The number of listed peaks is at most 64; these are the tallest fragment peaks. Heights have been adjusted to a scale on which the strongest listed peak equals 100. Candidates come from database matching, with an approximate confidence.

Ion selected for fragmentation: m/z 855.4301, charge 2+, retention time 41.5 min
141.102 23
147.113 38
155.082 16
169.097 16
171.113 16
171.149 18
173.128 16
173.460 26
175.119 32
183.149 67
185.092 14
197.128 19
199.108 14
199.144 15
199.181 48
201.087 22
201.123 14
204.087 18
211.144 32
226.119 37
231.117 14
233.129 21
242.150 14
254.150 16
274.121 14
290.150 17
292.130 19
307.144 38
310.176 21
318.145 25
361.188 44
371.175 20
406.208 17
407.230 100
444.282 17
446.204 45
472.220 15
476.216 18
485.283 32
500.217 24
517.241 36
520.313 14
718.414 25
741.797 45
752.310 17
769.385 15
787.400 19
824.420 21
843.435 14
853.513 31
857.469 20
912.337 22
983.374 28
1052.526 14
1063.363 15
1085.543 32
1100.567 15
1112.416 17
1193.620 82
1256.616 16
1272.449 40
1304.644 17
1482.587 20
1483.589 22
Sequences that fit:
1) APGYQPTYNPTLPYK 0.99
Modified residues: none; Intensity explained: 33%; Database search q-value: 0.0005; Residues whose order the peaks leave open: A1-P2, Y4-Q5, P6-N9, P10-T11
Identified fragments:
147.113	y1
310.176	y2
407.230	y3
520.313	y4
718.414	y6
1193.620	y10
169.097	b2
226.119	b3
517.241	b5
1304.644	y11-NH3
371.175	b4-H2O
500.217	b5-NH3
141.102	a2
318.145	internal PGY
446.204	internal PGYQ
476.216	internal PTYN

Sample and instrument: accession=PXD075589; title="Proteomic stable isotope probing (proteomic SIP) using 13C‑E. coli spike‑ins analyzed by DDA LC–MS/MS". Sample details: organism: mouse gut microbiome with Escherichia coli spike-in; material: feces peptides spiked with E. coli peptides; treatment: 13C-labeled E. coli peptide spike-in; dose: 2 atom% 13C. The digestion used trypsin. These are HCD spectra acquired on Orbitrap Fusion.